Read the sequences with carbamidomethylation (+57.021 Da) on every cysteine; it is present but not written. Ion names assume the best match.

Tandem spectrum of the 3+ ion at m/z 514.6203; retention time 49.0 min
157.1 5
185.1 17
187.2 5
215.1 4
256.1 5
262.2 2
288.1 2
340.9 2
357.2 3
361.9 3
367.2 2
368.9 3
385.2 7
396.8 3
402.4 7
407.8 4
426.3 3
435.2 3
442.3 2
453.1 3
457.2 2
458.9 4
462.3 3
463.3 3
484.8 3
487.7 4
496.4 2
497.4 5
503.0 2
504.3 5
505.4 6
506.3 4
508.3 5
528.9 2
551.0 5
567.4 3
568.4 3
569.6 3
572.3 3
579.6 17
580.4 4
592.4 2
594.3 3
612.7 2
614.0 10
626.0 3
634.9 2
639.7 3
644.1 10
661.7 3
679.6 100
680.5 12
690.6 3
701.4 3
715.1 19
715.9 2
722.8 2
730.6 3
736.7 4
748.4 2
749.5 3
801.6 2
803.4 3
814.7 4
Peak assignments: y2 +SR at 262.2; y7 at 803.4; y11++ at 579.6; y12++ +E at 644.1; y13++ +A at 679.6; y14++ +A at 715.1; b2 +IA at 185.1; b3 +A at 256.1; b4 +E at 385.2; b5 +G at 442.3
Peptide matches:
  IAAEGALLGAYHISR (prob. 99%)
Elemental formula: C69H112N20O20
Calculated monoisotopic mass: 1540.8362 Da
Share of listed intensity explained: 49%
Bonds covered: 7 of 14
Neutral mass: 1540.839 Da
Residues whose order the peaks leave open: A6-L8, G9-I13, S14-R15

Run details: The sample was sourced from Cutibacterium granulosum DSM 20700. The peptides come from proteins digested with trypsin. Setup: Orbitrap Fusion Lumos, CID. Fragment m/z values are accurate only to about 0.5.